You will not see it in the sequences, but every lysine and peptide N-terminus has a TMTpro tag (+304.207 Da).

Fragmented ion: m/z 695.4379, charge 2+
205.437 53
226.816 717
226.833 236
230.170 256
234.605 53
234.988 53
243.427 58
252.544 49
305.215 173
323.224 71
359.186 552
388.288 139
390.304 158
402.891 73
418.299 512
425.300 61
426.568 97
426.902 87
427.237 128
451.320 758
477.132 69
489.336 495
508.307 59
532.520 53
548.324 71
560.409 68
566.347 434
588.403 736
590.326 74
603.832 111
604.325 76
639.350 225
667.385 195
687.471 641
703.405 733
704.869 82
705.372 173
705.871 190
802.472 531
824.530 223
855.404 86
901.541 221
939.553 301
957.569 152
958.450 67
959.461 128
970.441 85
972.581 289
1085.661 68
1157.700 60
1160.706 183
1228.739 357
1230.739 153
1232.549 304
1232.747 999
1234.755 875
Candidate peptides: {"LAVVHDK": "99%"}
Formula: C51[13C]14H110N12[15N]4O16 | Order taken from the database: none
Peaks accounted for: 305.215 (whole tag); 390.304 (a1); 418.299 (b1); 451.320 (y1); 489.336 (b2); 560.409 (a3); 566.347 (y2); 588.403 (b3); 687.471 (b4); 703.405 (y3); 802.472 (y4); 824.530 (b5); 901.541 (y5); 939.553 (b6); 972.581 (y6)

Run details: Protease for the digest: trypsin. Spectra from Orbitrap Fusion Lumos.